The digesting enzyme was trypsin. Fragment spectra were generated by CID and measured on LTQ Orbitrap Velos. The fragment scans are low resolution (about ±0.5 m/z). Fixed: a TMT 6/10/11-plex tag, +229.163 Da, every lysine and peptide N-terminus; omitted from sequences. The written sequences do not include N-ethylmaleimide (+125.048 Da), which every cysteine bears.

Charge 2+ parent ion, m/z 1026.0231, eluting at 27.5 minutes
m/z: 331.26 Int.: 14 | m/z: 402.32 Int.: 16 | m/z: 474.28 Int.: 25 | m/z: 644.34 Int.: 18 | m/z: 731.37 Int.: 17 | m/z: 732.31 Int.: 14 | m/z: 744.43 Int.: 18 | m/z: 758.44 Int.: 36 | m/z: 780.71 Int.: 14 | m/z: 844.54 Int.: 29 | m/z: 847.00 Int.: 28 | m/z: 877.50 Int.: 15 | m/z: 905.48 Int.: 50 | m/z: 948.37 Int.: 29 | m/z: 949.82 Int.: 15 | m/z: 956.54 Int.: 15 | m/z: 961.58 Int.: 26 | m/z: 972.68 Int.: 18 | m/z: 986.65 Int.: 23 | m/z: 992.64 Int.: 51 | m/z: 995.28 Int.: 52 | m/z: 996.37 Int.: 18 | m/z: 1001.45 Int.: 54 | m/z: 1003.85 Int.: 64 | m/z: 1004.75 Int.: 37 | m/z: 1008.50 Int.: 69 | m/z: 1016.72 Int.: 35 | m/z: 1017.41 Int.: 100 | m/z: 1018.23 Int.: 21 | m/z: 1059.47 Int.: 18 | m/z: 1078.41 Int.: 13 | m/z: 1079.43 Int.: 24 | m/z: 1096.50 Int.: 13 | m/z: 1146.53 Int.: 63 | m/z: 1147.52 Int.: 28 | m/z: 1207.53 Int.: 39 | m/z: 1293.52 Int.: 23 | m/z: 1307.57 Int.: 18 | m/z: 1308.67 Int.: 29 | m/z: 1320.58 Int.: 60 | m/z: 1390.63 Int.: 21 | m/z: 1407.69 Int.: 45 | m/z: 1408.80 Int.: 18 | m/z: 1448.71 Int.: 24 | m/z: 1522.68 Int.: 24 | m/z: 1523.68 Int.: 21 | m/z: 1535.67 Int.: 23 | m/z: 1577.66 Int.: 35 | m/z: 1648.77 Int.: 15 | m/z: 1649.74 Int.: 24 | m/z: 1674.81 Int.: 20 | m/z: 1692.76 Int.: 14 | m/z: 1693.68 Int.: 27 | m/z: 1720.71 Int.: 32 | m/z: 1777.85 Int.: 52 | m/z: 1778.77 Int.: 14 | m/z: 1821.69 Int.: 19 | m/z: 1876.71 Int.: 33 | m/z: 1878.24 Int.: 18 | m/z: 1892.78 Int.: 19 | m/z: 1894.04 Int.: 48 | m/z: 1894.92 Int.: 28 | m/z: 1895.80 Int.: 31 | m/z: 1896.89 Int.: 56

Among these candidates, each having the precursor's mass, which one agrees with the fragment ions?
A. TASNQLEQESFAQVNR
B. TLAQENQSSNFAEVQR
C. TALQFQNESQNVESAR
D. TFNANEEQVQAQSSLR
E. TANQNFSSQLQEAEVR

E. b and y ions with a match: 12 for A, 6 for B, 6 for C, 5 for D and 25 for E.

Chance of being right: 0.99
Fragment annotation: b1+ 331.26, b2+ 402.32, y4+ 474.28, b4+ 644.34, y6+ 731.37, b5+ 758.44, y7+ 844.54, a6+ 877.50, b6+ 905.48, y8+ 972.68, b7+ 992.64, parent-H2O++ 1017.41, y9+ 1059.47, b8+ 1079.43, y10+ 1146.53, y10+ iso1 1147.52, b9+ 1207.53, y11+ 1293.52, b10+ 1320.58, y12-NH3+ 1390.63, y12+ 1407.69, y12+ iso1 1408.80, b11+ 1448.71, y13+ 1535.67, b12+ 1577.66, b13+ 1648.77, y14+ 1649.74, y15+ 1720.71, b14+ 1777.85, b14+ iso1 1778.77, b15+ 1876.71